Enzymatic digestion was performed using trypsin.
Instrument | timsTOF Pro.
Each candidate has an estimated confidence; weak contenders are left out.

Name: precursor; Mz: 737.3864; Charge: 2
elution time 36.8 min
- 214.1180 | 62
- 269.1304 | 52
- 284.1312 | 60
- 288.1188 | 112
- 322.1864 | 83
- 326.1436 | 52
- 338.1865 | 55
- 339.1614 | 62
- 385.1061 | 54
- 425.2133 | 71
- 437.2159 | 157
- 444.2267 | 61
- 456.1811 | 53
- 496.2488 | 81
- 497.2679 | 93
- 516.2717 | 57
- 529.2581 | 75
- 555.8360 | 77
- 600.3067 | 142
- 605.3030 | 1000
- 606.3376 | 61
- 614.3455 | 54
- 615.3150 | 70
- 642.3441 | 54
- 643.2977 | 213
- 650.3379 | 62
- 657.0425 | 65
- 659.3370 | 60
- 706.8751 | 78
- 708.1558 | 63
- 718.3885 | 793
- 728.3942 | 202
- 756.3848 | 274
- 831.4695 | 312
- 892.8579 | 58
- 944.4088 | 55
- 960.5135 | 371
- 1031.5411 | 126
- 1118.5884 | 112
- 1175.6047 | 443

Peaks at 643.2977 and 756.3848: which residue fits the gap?
Gap of 113.0871 observed, consistent with residue mass 113.0841 for leucine or isoleucine (L/I).

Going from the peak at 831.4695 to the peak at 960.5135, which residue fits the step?
Taking the difference yields 129.0440, in agreement with glutamate (E), residue mass 129.0426.

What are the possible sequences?
- GVAAGSAEILPADFR: 0.99

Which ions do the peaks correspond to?
int. SAE (288.1188), y2 (322.1864), b5-H2O (338.1865), b6-H2O (425.2133), y3 (437.2159), b7-H2O (496.2488), y9++ (516.2717), y5 (605.3030), y12-NH3++ (615.3150), b8 (643.2977), y13-H2O++ (650.3379), y13++ (659.3370), y6 (718.3885), parent-H2O++ (728.3942), b9 (756.3848), y7 (831.4695), y8 (960.5135), y9 (1031.5411), y10 (1118.5884), y11 (1175.6047)

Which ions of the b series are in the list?
b8 and b9.